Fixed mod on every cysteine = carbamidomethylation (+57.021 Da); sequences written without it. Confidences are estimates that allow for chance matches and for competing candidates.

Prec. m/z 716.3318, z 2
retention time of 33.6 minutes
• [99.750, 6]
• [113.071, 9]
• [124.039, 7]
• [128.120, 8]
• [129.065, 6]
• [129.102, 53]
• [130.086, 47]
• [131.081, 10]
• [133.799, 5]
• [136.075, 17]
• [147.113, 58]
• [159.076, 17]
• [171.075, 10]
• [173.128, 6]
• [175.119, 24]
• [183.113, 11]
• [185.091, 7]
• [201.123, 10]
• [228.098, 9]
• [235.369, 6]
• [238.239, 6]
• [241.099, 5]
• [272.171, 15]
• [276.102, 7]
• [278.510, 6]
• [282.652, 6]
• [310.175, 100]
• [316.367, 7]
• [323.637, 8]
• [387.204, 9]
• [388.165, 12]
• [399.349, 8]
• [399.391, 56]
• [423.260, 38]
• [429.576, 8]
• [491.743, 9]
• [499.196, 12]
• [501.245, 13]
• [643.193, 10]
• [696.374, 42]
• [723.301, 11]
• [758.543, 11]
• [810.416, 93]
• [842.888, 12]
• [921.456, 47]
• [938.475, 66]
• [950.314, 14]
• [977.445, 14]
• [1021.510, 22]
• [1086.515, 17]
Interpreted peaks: 129.102 [y1-H2O], 130.086 [y1-NH3], 131.081 [a2], 136.075 [immonium Y], 147.113 [y1], 159.076 [b2], 228.098 [b3-H2O], 276.102 [internal M[Oxidation]Q], 310.175 [y2], 387.204 [internal CLL], 388.165 [internal NCL], 423.260 [y3], 501.245 [internal NCLL], 696.374 [y5], 810.416 [y6], 921.456 [y7-NH3], 938.475 [y7], 1021.510 [y8-CH4SO]
Sequence: ASSTM[Oxidation]QNCLLYK - confident, 99%
PTMs: oxidation on M5
Chemical formula: C59H98N16O21S2
Precursor error: -3.0 ppm
Matched intensity: 65%
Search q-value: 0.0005
Measured neutral mass: 1430.649 Da

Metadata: The specimen is from Schistosoma mansoni. The sample: material: esophageal fragment of adult worm; time: adult, 45 days after mouse infection. The peptides come from proteins digested with trypsin. Source instrument: Q Exactive HF.